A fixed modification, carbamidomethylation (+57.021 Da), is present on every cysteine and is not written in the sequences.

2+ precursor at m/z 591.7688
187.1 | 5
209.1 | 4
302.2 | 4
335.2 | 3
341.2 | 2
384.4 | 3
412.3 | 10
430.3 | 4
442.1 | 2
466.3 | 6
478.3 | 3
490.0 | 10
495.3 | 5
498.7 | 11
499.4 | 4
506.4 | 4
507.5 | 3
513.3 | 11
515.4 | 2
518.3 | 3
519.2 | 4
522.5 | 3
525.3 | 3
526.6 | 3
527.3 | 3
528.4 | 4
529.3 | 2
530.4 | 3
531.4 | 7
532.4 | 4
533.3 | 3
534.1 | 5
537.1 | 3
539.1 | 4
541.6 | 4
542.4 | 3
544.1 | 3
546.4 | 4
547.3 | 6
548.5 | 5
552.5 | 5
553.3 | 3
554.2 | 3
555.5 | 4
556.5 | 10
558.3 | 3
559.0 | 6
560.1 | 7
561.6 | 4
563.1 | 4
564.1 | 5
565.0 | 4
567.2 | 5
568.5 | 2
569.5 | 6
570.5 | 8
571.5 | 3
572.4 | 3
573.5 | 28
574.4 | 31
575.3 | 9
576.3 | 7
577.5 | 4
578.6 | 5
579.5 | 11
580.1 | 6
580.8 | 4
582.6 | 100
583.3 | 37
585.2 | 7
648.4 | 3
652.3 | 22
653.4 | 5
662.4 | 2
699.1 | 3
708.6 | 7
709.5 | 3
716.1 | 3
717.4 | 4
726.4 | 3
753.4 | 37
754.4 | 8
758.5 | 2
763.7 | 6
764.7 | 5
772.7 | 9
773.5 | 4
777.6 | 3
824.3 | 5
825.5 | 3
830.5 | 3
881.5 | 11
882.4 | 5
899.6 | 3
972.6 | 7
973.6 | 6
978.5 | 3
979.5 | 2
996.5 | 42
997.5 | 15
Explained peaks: y_3 +TSK (335.2); y_4 +M (466.3); y_6 +GE (652.3); y_7 +T (753.4); y_9 +GA (881.5); y_10 +N[Deamidated] (996.5); y_10 2+ (498.7); b_2 +SV (187.1); b_3 +N[Deamidated] (302.2); b_5 +GA (430.3); b_8 +TGE (717.4); y_10-H2O (978.5); y_10-H2O 2+ (490.0); b_4-H2O (341.2); b_5-H2O (412.3); b_6-H2O (513.3); parent-H2O 2+ (582.6); y_6 isotope (653.4); y_7 isotope (754.4); y_9 isotope (882.4); y_10 isotope (997.5)
Rank 1: SVN[Deamidated]GATGEMTSK
Confidence: 0.98
Modified residues: deamidation on N3
Formula: C46H79N13O21S
Precursor mass error: -0.3 ppm
Intensity explained: 43%
Bond coverage: 6 of 11
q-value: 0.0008
Order taken from the database: S1-V2, G4-A5, G7-E8, T10-K12

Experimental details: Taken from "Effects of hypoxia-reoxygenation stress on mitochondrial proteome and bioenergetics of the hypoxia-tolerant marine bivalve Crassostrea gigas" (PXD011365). Origin (species): Magallana gigas. Sample conditions: material: gill mitochondria; extract: phosphoprotein-enriched mitochondrial proteins. Digestion: trypsin. Fragmentation type: CID. Fragment m/z values are accurate only to about 0.5.